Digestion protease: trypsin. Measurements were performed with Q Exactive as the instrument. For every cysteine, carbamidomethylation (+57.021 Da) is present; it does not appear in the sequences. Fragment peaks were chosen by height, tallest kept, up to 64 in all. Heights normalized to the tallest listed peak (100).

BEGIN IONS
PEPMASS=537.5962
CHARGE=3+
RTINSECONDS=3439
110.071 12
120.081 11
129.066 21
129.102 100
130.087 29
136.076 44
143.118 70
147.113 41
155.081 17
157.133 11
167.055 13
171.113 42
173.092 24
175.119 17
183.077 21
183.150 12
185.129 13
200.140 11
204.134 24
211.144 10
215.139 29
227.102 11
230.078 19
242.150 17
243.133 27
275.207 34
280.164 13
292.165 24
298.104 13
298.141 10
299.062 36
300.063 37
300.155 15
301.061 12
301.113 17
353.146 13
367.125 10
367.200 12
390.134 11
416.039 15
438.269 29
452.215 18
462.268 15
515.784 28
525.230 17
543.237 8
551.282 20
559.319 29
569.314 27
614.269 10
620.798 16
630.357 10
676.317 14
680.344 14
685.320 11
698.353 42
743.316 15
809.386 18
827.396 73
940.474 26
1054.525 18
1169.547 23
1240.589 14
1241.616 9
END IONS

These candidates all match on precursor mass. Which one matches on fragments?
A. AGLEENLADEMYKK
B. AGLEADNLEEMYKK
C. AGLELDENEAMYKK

(B)

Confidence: 99%
Fragment matches: 129.102 = y1-H2O, 827.396 = y6, 136.076 = Y immonium, 698.353 = y5, 147.113 = y1, 275.207 = y2, 130.087 = y1-NH3, 438.269 = y3, 569.314 = y4, 940.474 = y7, 1169.547 = y9, 129.066 = b2, 809.386 = y6-H2O, 1054.525 = y8, 301.113 = internal ADN, 242.150 = b3, 620.798 = y10++, 300.155 = internal GLE, 676.317 = y11-H2O++, 680.344 = y5-H2O, 1240.589 = y10, 685.320 = y11++, 390.134 = internal EEM